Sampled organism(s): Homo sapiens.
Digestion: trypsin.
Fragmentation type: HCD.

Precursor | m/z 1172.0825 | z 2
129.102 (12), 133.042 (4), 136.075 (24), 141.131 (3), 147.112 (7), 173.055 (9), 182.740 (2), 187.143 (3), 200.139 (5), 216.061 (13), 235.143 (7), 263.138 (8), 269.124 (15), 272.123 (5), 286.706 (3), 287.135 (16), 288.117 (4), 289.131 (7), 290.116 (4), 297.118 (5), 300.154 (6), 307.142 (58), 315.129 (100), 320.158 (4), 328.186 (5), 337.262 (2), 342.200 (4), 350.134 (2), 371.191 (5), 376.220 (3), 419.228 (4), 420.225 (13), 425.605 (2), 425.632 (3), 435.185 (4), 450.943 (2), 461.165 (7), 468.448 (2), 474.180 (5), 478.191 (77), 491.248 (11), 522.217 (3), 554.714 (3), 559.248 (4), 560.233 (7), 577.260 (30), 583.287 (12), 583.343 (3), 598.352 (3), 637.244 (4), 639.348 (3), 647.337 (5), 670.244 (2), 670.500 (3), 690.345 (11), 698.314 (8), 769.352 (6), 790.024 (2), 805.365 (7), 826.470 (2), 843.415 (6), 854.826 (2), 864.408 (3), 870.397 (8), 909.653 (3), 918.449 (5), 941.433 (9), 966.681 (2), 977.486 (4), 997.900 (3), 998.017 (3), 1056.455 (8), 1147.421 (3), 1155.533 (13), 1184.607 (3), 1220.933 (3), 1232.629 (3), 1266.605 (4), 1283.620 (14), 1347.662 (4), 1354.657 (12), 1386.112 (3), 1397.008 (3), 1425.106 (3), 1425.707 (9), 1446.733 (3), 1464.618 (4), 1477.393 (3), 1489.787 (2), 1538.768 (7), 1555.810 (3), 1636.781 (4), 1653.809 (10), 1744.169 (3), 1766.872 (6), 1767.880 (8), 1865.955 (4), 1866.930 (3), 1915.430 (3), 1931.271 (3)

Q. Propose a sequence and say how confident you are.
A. (carb)-DGVYVLDLAAKVDATADYIC(cam)K
Chance of being right: 0.99

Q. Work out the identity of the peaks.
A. 129.10: y1-18; 133.04: immonium C(cam); 136.08: immonium Y; 147.11: y1; 200.14: internal AK; 216.06: b2; 235.14: internal VY-28; 263.14: internal VY; 287.14: a3; 288.12: internal DAT; 289.13: y2-18; 290.12: y2-17; 297.12: b3-18; 300.15: internal DLA; 307.14: y2; 315.13: b3; 320.16: internal GVY; 328.19: internal VLD; 342.20: internal LDL; 350.13: internal ADY; 371.19: internal DLAA; 376.22: internal YVL; 419.23: internal GVYV; 420.23: y3; 478.19: b4; 491.25: internal YVLD; 559.25: b5-18; 577.26: b5; 583.29: y4; 690.35: b6; 698.31: y5; 769.35: y6; 805.37: b7; 870.40: y7; 918.45: b8; 941.43: y8; 1056.46: y9; 1155.53: y10; 1266.61: y11-17; 1283.62: y11; 1354.66: y12; 1425.71: y13; 1538.77: y14; 1636.78: y15-17; 1653.81: y15; 1766.87: y16; 1767.88: y16 iso1; 1865.96: y17